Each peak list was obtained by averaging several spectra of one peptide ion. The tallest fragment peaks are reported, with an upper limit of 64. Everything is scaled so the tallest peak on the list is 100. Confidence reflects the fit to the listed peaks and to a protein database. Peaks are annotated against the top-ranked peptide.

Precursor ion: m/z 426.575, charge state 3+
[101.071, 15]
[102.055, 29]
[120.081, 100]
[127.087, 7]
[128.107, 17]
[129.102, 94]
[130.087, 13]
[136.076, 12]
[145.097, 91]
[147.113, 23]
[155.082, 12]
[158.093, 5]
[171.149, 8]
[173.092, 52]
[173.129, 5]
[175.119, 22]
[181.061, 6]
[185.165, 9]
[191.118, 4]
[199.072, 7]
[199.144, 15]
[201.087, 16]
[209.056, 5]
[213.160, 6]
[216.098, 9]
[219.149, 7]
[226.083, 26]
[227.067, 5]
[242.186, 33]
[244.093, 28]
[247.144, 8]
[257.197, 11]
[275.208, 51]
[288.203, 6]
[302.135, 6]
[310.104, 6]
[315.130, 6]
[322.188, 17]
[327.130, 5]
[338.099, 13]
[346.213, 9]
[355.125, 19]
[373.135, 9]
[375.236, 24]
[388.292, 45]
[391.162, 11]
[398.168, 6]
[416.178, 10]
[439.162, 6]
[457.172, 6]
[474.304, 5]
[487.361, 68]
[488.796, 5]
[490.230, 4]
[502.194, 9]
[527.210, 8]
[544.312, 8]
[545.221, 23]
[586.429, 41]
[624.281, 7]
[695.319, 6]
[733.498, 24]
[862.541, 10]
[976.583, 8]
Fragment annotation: imm(E) 102.055; imm(F) 120.081; y1-H2O+ 129.102; y1-NH3+ 130.087; a2+ 145.097; y1+ 147.113; b2-H2O+ 155.082; internal VV-CO 171.149; b2+ 173.092; internal VL-CO 185.165; internal VV 199.144; internal AE 201.087; internal VL 213.160; internal EN-CO 216.098; internal FV-CO 219.149; internal EN-H2O 226.083; internal LK 242.186; internal EN 244.093; internal FV 247.144; y2-H2O+ 257.197; y2+ 275.208; b3+ 302.135; internal AEN 315.130; internal FVV 346.213; internal ENE-H2O 355.125; internal ENE 373.135; y3+ 388.292; internal NEF 391.162; b4-H2O+ 398.168; b4+ 416.178; y4+ 487.361; y8++ 488.796; internal NEFV 490.230; b5-H2O+ 527.210; y9-H2O++ 544.312; b5+ 545.221; y5+ 586.429; y6+ 733.498; y7+ 862.541; y8+ 976.583
Interpretation: TAENEFVVLKK
Confidence: 99%
Formula: C58H96N14O18 | Monoisotopic mass: 1276.7027 Da | Share of listed intensity explained: 81% | Stretches of unproven order: T1-A2

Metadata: The material is from Homo sapiens. Ion dissociation was performed by HCD.